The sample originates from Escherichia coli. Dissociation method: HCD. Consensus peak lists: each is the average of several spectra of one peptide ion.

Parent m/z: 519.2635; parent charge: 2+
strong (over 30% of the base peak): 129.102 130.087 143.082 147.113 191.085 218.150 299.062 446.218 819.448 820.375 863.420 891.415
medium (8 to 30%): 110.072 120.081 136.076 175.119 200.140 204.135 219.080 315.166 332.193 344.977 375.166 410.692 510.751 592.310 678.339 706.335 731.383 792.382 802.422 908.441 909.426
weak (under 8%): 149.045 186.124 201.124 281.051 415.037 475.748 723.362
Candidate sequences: {"SMARPYNAK": "confident"}
Calculated mass: 1036.5124 Da | Explained intensity: 76% | From protein: Universal stress protein A (uspA, P0AED0)
Marked peaks: 129.102: y1-H2O; 130.087: y1-NH3; 136.076: immonium Y; 147.113: y1; 191.085: a2; 200.140: y2-H2O; 201.124: y2-NH3; 218.150: y2; 219.080: b2; 315.166: y3-NH3; 332.193: y3; 375.166: internal-PYN; 410.692: b7++; 446.218: b4; 475.748: y8++; 510.751: precursor-NH3++; 592.310: y5; 678.339: a6; 706.335: b6; 731.383: y6-NH3; 792.382: a7; 802.422: y7-NH3; 819.448: y7; 820.375: b7; 863.420: a8; 891.415: b8